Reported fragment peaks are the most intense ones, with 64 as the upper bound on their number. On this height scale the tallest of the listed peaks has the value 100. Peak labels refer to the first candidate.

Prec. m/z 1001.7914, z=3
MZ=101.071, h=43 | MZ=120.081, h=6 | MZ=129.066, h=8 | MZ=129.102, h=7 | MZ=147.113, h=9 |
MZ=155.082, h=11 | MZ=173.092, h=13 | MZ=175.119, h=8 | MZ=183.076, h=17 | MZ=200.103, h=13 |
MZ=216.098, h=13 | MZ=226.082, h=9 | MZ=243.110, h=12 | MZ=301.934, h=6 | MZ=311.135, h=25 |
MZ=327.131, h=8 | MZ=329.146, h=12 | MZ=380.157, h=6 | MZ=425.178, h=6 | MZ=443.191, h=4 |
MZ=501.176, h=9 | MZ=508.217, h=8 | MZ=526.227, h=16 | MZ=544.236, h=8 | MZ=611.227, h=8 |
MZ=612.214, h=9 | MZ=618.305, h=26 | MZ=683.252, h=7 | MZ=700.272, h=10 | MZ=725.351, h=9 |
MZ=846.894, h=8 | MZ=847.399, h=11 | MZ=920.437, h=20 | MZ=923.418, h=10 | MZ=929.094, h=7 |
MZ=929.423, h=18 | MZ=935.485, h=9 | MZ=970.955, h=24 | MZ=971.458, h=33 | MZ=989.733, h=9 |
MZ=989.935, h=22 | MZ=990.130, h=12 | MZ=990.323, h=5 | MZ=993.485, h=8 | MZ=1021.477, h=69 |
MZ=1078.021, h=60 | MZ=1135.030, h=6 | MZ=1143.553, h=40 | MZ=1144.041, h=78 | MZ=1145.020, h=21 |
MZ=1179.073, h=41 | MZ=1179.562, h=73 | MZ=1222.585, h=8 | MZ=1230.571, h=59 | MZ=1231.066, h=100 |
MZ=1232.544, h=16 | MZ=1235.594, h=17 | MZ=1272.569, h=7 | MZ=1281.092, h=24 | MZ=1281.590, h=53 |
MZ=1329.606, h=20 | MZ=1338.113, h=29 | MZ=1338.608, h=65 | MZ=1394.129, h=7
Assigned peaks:
175.12,y1
1235.59,y10
618.31,y10^2+
725.35,y12^2+
846.89,y14^2+
920.44,y15^2+
970.96,y16^2+
1021.48,y17^2+
1078.02,y18^2+
1143.55,y19^2+
1179.07,y20^2+
1230.57,y21^2+
1281.09,y22^2+
1338.11,y23^2+
329.15,b3
443.19,b4
544.24,b5
1135.03,y19-NH3^2+
1272.57,y22-NH3^2+
1329.61,y23-NH3^2+
183.08,b2-H2O
311.14,b3-H2O
425.18,b4-H2O
526.23,b5-H2O
700.27,b7-H2O
173.09,a2
200.10,AQ internal
216.10,NT internal
243.11,QN internal
101.07,Q immonium
120.08,F immonium
847.40,y14^2+ 13C
971.46,y16^2+ 13C
1231.07,y21^2+ 13C
1281.59,y22^2+ 13C
1338.61,y23^2+ 13C
Likeliest peptide: EAQNTCAMLTTFNEVDMSNIQEMRAR, 99%
Molecular formula: C121H199N37O44S4 | Mass error: +5.6 ppm | Cleavages seen: 13 of 25 | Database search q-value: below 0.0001 | Observed mass: 3002.352 Da

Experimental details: Sample source (organism): Mus musculus. Protease: trypsin. Spectra from Q Exactive HF, fragmentation method HCD.